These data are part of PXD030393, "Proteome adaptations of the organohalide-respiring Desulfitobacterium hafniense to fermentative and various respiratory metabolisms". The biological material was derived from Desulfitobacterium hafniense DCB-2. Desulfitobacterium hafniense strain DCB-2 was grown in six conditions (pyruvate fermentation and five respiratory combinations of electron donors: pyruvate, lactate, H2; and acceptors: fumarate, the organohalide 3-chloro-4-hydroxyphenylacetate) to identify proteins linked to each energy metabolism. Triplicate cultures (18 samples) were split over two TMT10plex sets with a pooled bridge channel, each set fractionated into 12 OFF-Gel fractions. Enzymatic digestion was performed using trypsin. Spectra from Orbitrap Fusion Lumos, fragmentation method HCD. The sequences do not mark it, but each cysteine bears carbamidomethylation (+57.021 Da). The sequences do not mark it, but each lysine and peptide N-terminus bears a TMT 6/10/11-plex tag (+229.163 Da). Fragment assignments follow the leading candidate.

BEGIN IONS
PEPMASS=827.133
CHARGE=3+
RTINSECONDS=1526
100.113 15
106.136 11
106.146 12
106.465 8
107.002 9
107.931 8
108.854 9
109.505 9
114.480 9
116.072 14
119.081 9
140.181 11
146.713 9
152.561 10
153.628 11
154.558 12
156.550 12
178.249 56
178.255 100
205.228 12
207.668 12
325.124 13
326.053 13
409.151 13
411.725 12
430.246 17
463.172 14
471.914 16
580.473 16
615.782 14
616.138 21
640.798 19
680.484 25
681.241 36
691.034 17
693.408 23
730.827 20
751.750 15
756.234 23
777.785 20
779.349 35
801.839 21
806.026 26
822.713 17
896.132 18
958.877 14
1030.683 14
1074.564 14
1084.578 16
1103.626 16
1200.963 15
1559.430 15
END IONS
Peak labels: no ion series assigned
Proposed peptide: not identified
Precursor neutral mass: 2478.377 Da